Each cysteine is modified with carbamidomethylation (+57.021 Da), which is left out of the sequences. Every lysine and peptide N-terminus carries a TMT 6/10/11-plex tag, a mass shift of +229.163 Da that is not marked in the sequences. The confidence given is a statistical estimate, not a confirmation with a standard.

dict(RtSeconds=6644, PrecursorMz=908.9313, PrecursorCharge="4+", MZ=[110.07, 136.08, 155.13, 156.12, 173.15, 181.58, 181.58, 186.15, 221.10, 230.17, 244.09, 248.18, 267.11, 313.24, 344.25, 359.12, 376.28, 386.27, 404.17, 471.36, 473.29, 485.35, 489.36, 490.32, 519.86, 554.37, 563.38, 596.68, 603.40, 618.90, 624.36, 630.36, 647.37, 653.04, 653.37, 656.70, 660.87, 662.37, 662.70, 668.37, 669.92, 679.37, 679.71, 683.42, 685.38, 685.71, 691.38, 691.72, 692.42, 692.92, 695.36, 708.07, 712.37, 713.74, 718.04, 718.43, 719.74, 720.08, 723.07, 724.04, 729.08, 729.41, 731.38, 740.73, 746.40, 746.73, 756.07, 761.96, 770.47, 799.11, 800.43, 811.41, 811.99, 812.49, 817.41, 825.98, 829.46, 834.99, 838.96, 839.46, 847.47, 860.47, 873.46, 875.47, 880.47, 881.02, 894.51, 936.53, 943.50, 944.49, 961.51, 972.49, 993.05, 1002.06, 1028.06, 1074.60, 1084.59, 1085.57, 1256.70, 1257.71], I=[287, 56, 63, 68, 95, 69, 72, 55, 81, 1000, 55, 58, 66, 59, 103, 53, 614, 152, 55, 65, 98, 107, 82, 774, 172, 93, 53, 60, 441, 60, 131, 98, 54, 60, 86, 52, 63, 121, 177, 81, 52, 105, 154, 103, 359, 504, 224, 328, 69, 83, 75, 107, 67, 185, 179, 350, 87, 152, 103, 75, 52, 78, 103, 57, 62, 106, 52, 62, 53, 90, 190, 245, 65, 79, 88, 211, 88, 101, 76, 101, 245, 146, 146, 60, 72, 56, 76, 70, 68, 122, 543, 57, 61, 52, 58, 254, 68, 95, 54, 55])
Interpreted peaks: none
Ranking: no reliable match
Observed mass: 3631.696 Da

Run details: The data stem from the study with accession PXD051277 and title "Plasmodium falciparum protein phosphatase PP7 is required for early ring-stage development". Sampled organism(s): Plasmodium falciparum 3D7. Protein cleavage by trypsin. The spectra come from Orbitrap Eclipse, and fragmentation was by HCD.